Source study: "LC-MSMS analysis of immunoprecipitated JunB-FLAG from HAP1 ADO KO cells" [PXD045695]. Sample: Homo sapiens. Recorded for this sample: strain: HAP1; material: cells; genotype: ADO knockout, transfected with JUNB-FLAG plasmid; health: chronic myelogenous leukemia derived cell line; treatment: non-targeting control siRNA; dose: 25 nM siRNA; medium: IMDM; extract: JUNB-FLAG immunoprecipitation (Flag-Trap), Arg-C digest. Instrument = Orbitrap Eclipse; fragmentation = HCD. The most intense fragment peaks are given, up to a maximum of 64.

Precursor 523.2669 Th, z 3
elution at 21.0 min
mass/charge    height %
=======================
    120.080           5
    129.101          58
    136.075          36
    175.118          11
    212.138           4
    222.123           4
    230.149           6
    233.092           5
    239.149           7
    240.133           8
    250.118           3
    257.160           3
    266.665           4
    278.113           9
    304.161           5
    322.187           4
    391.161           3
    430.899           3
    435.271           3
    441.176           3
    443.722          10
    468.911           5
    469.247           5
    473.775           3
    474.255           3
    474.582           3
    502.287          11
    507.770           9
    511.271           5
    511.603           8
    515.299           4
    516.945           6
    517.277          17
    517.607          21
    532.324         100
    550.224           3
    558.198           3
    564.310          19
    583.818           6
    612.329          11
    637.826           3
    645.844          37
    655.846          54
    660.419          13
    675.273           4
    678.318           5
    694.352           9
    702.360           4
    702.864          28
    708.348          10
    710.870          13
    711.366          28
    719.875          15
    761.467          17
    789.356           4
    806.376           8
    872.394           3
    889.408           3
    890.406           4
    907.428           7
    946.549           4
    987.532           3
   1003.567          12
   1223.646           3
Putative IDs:
1) YNYLKPRAEEER	firm
PTMs: none | Molecular formula: C69H106N20O22 | Precursor mass error: -0.1 ppm | Share of listed intensity explained: 26% | Bond coverage: 7 of 11 | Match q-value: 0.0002 | Protein: ATP synthase F(0) complex subunit e, mitochondrial (ATP5ME, P56385) | Protein positions: 30-41 | Organism: Homo sapiens | Precursor neutral mass: 1566.779 Da
Peak identities:
m/z 136.075: immonium Y
m/z 175.118: y1
m/z 250.118: a2
m/z 278.113: b2
m/z 304.161: y2
m/z 430.899: y10+++
m/z 441.176: b3
m/z 443.722: y7++
m/z 468.911: y11+++
m/z 469.247: y11+++ M+1
m/z 507.770: y8++
m/z 564.310: y9++
m/z 645.844: y10++
m/z 694.352: y11-NH3++
m/z 702.864: y11++
Looks chimeric with: KQSGYGGQTKPIFR [z=3] - b2 257.160, y2 322.187, y3 435.271, y4 532.324, y5 660.419, b7 678.318, y6 761.467, b8 806.376, b9 907.428, y8 946.549, y9 1003.567, y11 1223.646